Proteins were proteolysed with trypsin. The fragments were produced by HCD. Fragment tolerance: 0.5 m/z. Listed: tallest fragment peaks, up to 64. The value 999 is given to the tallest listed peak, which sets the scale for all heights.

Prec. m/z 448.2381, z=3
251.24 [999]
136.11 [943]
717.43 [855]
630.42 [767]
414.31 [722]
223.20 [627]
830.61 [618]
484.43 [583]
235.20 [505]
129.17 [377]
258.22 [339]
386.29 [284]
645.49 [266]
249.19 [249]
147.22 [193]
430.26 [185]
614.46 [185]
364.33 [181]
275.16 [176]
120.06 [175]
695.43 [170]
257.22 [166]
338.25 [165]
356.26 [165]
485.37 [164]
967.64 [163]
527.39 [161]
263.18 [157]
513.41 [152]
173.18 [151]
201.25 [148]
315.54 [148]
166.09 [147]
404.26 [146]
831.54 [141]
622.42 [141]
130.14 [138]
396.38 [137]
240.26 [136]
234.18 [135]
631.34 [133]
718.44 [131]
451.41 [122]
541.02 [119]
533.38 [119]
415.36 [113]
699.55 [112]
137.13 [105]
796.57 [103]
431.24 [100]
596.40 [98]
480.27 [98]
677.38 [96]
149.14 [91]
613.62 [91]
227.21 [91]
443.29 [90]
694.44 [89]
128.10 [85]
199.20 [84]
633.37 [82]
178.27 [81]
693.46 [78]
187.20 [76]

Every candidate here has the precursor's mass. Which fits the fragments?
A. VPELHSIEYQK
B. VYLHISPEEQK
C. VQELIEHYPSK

Candidate B.

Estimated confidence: secure, 99%
Annotation: 129.17 y1-H2O; 136.11 Y immonium; 147.22 y1; 235.20 a2; 257.22 y2-H2O or b4++; 258.22 y2-NH3; 263.18 b2; 275.16 y2; 386.29 y3-H2O; 404.26 y3; 484.43 y8++; 513.41 b4; 533.38 y4; 541.02 y9++; 622.42 y10++; 630.42 y5; 631.34 y5 13C; 695.43 b6-H2O; 717.43 y6; 718.44 y6 13C; 830.61 y7; 831.54 y7 13C; 967.64 y8